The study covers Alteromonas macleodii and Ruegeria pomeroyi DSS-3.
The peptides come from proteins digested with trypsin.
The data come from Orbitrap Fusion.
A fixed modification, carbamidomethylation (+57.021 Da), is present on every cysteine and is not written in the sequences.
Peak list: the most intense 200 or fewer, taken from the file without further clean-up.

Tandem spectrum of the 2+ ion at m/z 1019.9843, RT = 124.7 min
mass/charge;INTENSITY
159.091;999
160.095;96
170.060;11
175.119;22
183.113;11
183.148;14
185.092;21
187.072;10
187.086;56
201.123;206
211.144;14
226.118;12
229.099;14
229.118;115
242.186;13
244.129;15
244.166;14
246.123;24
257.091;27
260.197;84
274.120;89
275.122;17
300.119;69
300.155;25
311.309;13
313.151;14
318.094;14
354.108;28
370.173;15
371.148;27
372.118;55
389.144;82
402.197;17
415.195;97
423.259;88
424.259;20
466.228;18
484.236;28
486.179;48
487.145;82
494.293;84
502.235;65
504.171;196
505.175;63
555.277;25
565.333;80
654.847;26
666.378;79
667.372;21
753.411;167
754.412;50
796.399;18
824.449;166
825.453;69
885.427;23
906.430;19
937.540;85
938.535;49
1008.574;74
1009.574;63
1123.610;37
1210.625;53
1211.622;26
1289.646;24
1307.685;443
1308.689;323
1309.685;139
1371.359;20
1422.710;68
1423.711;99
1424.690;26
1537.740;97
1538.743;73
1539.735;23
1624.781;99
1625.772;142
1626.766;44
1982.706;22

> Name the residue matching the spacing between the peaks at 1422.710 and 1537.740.
The interval measures 115.030 and matches aspartate (D), residue mass 115.027.

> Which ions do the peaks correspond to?
260.197	y(2) +LK
423.259	y(3) +Y
494.293	y(4) +A
565.333	y(5) +A
666.378	y(6) +T
753.411	y(7) +S
824.449	y(8) +A
937.540	y(9) +L
1008.574	y(10) +A
1123.610	y(11) +D
1210.625	y(12) +S
1307.685	y(13) +P
1422.710	y(14) +D
1537.740	y(15) +D
1624.781	y(16) +S
229.118	b(2) +DI
415.195	b(3) +W
502.235	b(4) +S
242.186	y(2)-H2O
201.123	a(2)
185.092	int. PS
187.072	int. DA
226.118	int. TAA-H2O
244.129	int. TAA
246.123	int. WS-CO
274.120	int. WS
300.119	int. DPS
300.155	int. DAL
318.094	int. SDD
389.144	int. WSD
504.171	int. WSDD
555.277	int. PSDALA
159.091	W immonium
160.095	W immonium M+1
275.122	int. WS M+1
424.259	y(3) M+1
505.175	int. WSDD M+1
754.412	y(7) M+1
825.453	y(8) M+1
938.535	y(9) M+1
1009.574	y(10) M+1
1211.622	y(12) M+1
1308.689	y(13) M+1
1309.685	y(13) M+2
1423.711	y(14) M+1
1538.743	y(15) M+1
1539.735	y(15) M+2
1625.772	y(16) M+1
1626.766	y(16) M+2

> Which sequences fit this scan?
#1 DIWSDDPSDALASTAAYLK, 99%